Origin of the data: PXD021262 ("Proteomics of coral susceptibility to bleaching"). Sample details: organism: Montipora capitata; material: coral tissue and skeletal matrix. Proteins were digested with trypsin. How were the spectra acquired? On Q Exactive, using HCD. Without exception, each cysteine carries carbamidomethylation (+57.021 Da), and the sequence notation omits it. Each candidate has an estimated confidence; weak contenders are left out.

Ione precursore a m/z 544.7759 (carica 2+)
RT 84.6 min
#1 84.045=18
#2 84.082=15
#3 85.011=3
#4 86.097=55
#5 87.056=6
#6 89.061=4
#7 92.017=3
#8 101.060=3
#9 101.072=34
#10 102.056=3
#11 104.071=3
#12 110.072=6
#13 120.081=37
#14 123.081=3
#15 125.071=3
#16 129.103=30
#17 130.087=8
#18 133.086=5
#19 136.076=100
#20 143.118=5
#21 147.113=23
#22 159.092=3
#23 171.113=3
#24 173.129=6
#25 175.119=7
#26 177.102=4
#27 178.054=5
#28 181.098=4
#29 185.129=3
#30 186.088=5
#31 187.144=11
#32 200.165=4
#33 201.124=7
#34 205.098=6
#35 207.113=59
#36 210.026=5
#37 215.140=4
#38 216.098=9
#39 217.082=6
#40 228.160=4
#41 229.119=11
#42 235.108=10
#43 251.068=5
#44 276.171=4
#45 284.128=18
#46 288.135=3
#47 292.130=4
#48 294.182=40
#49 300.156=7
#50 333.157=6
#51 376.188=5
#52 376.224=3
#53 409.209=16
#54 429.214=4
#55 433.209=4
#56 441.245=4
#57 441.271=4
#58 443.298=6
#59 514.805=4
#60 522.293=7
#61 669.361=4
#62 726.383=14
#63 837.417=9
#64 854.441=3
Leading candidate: AYQGFLDFK, 0.99
Modifications: none
Mass error: +3.1 ppm
Share of listed intensity explained: 75%
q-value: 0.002
Order taken from the database: A1-Y2
Fragment matches: 136.076 Y immonium, 207.113 a2, 86.097 L/I immonium, 294.182 y2, 120.081 F immonium, 101.072 Q immonium, 129.103 y1-H2O, 147.113 y1, 84.045 Q-NH3 immonium, 409.209 y3, 84.082 K-NH3 immonium, 726.383 y6, 229.119 internal LD, 235.108 b2, 837.417 y7-NH3, 130.087 y1-NH3, 201.124 internal LD-CO, 522.293 y4, 205.098 internal GF, 333.157 internal QGF, 376.188 internal FLD, 186.088 internal QG, 177.102 internal GF-CO, 276.171 y2-H2O, 292.130 internal YQ, 669.361 y5, 433.209 internal GFLD, 854.441 y7